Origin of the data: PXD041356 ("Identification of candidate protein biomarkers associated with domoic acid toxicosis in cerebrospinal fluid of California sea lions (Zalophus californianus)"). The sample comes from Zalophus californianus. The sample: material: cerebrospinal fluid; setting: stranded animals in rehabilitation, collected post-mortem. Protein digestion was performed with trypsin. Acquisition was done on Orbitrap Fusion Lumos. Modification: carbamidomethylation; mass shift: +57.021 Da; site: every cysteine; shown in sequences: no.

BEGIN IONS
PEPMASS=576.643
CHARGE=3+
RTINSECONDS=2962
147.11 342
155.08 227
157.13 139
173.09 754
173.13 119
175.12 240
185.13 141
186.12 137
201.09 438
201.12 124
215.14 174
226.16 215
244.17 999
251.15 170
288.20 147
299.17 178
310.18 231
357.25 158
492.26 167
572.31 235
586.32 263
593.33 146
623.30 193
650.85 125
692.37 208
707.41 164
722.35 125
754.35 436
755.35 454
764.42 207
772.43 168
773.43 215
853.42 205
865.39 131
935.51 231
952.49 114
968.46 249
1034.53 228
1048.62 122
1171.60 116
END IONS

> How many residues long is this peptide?
Number of residues: 15.

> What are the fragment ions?
147.11: y1; 244.17: y2; 357.25: y3; 707.41: y6; 935.51: y8; 1048.62: y9; 593.33: y10^2; 650.85: y11^2; 764.42: y13^2; 201.09: b2; 226.16: y2-H2O; 173.09: a2

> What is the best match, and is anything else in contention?
AENLDHIEVNVHLPK (firm)

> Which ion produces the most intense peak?
Peak at m/z 244.17, assigned y2: the last 2 residues (PK), charge 1+.

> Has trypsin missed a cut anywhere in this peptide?
None were missed.